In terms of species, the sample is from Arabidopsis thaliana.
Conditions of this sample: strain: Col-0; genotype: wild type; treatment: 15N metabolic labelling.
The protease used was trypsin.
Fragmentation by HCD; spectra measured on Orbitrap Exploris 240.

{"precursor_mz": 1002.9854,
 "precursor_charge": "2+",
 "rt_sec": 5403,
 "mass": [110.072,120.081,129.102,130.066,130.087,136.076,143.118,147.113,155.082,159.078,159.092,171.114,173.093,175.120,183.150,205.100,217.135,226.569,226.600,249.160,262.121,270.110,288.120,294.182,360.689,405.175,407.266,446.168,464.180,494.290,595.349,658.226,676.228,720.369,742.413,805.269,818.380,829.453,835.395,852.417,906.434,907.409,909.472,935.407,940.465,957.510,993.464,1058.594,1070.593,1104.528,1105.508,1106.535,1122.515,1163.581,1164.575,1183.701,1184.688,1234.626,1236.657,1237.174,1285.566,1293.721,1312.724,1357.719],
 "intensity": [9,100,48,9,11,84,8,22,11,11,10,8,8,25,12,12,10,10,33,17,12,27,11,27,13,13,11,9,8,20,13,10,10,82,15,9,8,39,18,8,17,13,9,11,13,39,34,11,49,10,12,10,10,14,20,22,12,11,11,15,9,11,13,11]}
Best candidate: FGGSDNDELLQSFTSLFK
Confidence: high
Mods: none | Molecular formula: C90H133N21O31 | Calculated monoisotopic mass: 2003.9476 Da | Precursor error: +4.3 ppm | Intensity explained: 37% | Backbone bonds with an ion: 12 of 17 | Taxon: Arabidopsis thaliana | Stretches of unproven order: F1-G2, S4-D5, N6-D7, E8-L9, T14-S15
Assigned peaks: 147.11 y1, 294.18 y2, 407.27 y3, 595.35 y5, 742.41 y6, 829.45 y7, 957.51 y8, 1070.59 y9, 1312.72 y11, 205.10 b2, 262.12 b3, 464.18 b5, 129.10 y1-H2O, 130.09 y1-NH3, 446.17 b5-H2O, 676.23 b7-NH3, 805.27 b8-NH3, 120.08 imm F